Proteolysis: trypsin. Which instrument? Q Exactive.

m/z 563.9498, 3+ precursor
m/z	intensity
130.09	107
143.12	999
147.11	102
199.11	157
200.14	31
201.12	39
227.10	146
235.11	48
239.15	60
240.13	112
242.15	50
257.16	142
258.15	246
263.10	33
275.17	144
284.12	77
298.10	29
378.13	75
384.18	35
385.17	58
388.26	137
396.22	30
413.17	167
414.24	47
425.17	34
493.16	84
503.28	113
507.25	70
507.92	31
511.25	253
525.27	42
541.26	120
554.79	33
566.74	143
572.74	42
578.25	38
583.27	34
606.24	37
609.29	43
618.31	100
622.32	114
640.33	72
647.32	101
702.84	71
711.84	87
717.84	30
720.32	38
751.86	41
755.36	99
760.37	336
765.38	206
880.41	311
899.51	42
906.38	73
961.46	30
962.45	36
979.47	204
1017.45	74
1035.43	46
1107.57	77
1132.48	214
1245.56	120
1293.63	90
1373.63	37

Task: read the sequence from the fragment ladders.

The neutral mass of the precursor (m/z 563.9498, 3+) is 1688.828 Da.

y series from the C-terminal end, starting value H2O + H+ (19.018):
y1 147.11: +128.09 = K
y2 275.17: +128.06 = Q
y3 388.26: +113.09 = L/I
y4 503.28: +115.02 = D
y5 618.31: +115.03 = D
y6 765.38: +147.07 = F
y7 880.41: +115.03 = D
y8 979.47: +99.06 = V
y9 1107.57: +128.10 = K
y? 1293.63: +186.06 = possibly W, or A + D, or E + G
Between the last y ion and the whole peptide (MH+): 396.20 = a gap (residues unknown)

Partial sequence: <gap 396.20><gap 186.06>KVDFDDLQK. L = Leu or Ile.

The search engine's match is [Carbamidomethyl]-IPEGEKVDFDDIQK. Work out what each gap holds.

The gap of 396.20 is [Carbamidomethyl]-IPE, calculated 396.201.
The gap of 186.06 is GE, calculated 186.064.
Peptide mass: 1688.826 Da (calculated).

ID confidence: probable
Peak annotations: [(130.09, "y1-NH3"), (143.12, "a1"), (147.11, "y1"), (199.11, "int. PE-CO"), (227.10, "int. PE"), (235.11, "int. DF-CO"), (242.15, "int. IQ"), (257.16, "y2-H2O"), (258.15, "y2-NH3"), (263.10, "int. DF"), (275.17, "y2"), (284.12, "int. PEG"), (378.13, "int. DFD"), (388.26, "y3"), (413.17, "int. PEGE"), (414.24, "int. GEKV"), (493.16, "int. DFDD"), (503.28, "y4"), (507.25, "y13(3+)"), (541.26, "int. PEGEK"), (583.27, "b5"), (618.31, "y5"), (640.33, "int. PEGEKV"), (647.32, "y11(2+)"), (702.84, "y12-H2O(2+)"), (711.84, "y12(2+)"), (751.86, "y13-NH3(2+)"), (760.37, "y13(2+)"), (765.38, "y6"), (880.41, "y7"), (961.46, "y8-H2O"), (962.45, "y8-NH3"), (979.47, "y8"), (1107.57, "y9"), (1293.63, "y11")]